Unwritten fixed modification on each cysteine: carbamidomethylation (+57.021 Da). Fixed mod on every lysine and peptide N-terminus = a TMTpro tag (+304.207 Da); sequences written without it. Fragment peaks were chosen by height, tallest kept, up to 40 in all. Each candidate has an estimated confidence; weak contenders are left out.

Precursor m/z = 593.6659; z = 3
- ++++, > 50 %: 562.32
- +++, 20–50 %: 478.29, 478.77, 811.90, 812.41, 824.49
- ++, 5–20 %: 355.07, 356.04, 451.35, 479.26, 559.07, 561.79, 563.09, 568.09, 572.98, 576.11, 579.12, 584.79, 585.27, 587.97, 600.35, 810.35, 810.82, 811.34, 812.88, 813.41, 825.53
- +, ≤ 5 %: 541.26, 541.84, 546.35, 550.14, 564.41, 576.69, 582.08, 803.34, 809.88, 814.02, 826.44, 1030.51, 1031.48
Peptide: AGLYDAQRPINTR
How sure: fairly high
Close rivals: none in contention
PTMs: only the fixed ones | Formula: C71[13C]7H128N22[15N]2O23 | Monoisotopic mass: 1777.9760 Da | Precursor error: -0.1 ppm | Explained intensity: 15% | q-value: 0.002 | From protein: Viral protein TPX (KY5_3329c, A0A291QA24) | Organism: Streptomyces formicae | Measured neutral mass: 1777.976 Da | Order taken from the database: A1-L3, Y4-D5, A6-R8, P9-R13
Peaks accounted for: 478.29: y_8^2, 824.49: b_5, 600.35: y_5, 546.35: b_3

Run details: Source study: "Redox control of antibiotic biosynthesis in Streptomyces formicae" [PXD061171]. Sample origin: Streptomyces formicae. Conditions of this sample: material: whole-cell biomass; medium: SFM agar; time: 5 days growth. Proteolysis was carried out with trypsin. Mass spectrometer: Orbitrap Eclipse. Fragmentation method: CID. Low-resolution MS/MS; allow 0.5 m/z on fragment masses.